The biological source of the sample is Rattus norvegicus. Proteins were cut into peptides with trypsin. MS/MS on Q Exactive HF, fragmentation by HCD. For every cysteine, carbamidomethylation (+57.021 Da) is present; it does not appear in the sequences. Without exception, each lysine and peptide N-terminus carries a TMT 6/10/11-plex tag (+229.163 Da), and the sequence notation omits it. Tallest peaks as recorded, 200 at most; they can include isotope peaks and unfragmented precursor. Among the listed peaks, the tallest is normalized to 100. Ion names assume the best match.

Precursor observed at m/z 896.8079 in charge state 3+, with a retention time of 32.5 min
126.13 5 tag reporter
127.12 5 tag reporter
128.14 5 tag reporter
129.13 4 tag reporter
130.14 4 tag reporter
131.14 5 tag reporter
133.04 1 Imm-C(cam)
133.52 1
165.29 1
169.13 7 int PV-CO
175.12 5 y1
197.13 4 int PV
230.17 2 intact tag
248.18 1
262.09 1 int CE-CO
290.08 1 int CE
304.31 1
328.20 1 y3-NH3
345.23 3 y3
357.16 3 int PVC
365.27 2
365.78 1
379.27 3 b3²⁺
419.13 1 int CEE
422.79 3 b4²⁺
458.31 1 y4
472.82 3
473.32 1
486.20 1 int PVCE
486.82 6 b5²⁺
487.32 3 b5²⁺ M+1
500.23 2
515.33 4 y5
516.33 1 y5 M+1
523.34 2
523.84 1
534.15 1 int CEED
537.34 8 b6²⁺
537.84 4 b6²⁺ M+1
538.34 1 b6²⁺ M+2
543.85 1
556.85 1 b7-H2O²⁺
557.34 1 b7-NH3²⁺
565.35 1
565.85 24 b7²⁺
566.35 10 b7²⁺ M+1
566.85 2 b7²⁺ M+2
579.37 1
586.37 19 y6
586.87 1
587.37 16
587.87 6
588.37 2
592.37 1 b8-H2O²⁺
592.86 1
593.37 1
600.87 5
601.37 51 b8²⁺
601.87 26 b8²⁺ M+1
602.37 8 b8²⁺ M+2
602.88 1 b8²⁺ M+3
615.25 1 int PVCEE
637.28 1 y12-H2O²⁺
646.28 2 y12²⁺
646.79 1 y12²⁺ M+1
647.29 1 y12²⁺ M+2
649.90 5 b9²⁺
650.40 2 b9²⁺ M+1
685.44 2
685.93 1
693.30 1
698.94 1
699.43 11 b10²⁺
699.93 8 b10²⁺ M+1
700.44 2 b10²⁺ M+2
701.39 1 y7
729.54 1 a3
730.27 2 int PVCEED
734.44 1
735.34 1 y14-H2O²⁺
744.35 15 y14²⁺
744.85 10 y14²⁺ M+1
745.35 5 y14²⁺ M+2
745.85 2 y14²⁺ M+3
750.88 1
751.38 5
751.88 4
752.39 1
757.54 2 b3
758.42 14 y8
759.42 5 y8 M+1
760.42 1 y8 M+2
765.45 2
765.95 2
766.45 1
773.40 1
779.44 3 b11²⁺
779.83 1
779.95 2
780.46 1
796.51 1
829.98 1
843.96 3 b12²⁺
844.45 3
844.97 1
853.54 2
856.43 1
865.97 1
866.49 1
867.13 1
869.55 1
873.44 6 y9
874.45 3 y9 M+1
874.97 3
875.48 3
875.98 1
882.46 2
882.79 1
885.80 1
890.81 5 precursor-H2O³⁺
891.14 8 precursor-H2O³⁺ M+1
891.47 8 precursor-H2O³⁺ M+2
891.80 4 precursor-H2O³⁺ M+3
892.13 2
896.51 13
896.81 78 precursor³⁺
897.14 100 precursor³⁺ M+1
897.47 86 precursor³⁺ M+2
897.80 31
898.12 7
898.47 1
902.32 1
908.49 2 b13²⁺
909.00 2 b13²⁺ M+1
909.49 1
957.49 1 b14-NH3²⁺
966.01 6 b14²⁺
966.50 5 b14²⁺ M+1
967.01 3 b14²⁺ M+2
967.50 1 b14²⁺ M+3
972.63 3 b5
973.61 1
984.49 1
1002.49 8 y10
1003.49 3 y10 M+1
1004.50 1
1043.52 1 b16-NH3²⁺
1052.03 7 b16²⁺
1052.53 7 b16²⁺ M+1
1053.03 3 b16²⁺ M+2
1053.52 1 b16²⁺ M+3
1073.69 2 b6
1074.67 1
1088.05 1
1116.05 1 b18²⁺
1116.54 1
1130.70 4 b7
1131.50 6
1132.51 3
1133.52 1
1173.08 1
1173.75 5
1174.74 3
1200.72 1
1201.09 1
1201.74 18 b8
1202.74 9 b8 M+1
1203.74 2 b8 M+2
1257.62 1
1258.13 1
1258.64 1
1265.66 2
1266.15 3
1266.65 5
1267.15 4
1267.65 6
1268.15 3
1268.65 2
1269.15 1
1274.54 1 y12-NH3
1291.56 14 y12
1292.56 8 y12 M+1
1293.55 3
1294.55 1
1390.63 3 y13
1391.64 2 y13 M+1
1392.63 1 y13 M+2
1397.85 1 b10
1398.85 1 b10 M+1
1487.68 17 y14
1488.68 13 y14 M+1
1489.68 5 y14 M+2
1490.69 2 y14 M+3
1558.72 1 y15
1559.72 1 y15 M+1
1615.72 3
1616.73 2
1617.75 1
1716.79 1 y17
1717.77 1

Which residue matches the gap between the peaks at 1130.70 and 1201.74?
The difference is 71.04, which corresponds to alanine (A), residue mass 71.04.

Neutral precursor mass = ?
2687.402 Da, where the mass equals 3 times (m/z − 1.00728).

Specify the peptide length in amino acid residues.
A total of 22 residues.

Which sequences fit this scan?
KGISQTGAPVCEEDGDAGLGIR
How sure: very high
Alternative assignments: none

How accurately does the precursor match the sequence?
The theoretical m/z is 896.8058, which gives an error of +2.4 ppm.

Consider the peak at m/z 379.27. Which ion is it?
m/z 379.27 is identified as b3²⁺, representing the first 3 residues (KGI), charge 2+.

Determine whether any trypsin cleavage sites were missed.
n = 1; after K1.

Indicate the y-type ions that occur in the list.
y1, y3, y4, y5, y6, y7, y8, y9, y10, y12, y13, y14, y15 and y17.